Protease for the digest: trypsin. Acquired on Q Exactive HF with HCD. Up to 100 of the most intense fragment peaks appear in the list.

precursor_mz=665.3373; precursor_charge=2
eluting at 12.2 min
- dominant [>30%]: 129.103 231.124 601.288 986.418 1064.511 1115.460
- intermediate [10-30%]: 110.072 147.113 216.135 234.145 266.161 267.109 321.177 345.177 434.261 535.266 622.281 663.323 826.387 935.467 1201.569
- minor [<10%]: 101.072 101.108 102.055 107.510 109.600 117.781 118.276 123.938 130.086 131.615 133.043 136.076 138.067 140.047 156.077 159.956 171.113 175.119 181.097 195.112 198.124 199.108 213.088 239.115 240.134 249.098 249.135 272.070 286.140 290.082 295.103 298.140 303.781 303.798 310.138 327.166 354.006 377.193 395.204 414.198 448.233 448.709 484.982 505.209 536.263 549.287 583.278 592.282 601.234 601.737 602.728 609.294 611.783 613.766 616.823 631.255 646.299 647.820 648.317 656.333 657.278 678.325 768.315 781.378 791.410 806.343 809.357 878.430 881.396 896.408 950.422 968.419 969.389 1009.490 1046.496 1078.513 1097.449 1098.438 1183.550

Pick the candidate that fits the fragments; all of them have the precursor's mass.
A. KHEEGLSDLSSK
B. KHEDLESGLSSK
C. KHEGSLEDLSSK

Choose C, KHEGSLEDLSSK.

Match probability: 99%
Fragment matches: a1 101.108, E immonium 102.055, H immonium 110.072, y1-H2O 129.103, y1-NH3 130.086, y1 147.113, y2-H2O 216.135, y2 234.145, internal HE-CO 239.115, internal HE-H2O 249.098, b2-NH3 249.135, b2 266.161, internal HE 267.109, y3 321.177, b3-H2O 377.193, b3 395.204, y4 434.261, b8++ 448.709, y5 549.287, b11-H2O++ 583.278, b11++ 592.282, y11++ 601.288, p-H2O++ 656.333, y6 678.325, b7 781.378, y7 791.410, b8 896.408, y9 935.467, b9 1009.490, y10-H2O 1046.496, y10 1064.511, b10-H2O 1078.513, b11 1183.550, y11 1201.569